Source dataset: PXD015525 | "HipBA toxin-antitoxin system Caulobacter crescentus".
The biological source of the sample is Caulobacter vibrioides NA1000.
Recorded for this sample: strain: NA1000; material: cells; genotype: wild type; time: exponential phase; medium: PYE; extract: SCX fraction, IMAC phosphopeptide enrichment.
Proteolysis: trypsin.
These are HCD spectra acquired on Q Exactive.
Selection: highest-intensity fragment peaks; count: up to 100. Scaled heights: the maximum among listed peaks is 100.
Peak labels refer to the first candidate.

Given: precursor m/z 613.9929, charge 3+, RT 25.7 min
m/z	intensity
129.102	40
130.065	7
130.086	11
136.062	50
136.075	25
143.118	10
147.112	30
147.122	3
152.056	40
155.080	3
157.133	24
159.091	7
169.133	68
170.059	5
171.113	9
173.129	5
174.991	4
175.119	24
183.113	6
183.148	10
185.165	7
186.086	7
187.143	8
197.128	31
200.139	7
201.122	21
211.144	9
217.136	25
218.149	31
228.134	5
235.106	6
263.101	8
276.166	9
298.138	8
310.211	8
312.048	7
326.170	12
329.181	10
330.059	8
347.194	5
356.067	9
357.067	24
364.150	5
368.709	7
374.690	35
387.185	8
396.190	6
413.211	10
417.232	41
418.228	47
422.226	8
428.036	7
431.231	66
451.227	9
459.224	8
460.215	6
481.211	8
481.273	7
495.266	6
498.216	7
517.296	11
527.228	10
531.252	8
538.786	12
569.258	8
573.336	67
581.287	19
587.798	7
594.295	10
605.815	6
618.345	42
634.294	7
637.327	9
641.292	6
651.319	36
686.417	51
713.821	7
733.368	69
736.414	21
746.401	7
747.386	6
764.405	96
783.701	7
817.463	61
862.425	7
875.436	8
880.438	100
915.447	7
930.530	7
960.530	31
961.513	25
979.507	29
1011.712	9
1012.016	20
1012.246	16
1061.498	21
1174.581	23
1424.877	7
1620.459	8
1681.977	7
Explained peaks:
147.112  y1
218.149  y2
347.194  y3
418.228  y4
517.296  y5
618.345  y6
733.368  y7
880.438  y8
979.507  y9
538.786  y10(2+)
481.211  b5
594.295  b6
651.319  b7
764.405  b8
431.231  b9(2+)
960.530  b10
747.386  b15(2+)
129.102  y1-H2O
130.086  y1-NH3
200.139  y2-H2O
201.122  y2-NH3
329.181  y3-H2O
862.425  y8-H2O
634.294  b7-NH3
746.401  b8-H2O
422.226  b9-H2O(2+)
310.211  LPV internal
364.150  FDT internal
387.185  DTVA internal
459.224  PVFD internal
Putative peptide: GGQTHIGLPVFDTVAEAK 99%
Formula: C82H130N22O26
Calculated mass: 1838.9527 Da
Precursor error: +2.3 ppm
Intensity explained: 42%
Bonds covered: 13 of 17
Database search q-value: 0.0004
Source protein: Succinate--CoA ligase [ADP-forming] subunit alpha (sucD, A0A0H3C3C4)
Stretches of unproven order: G1-H5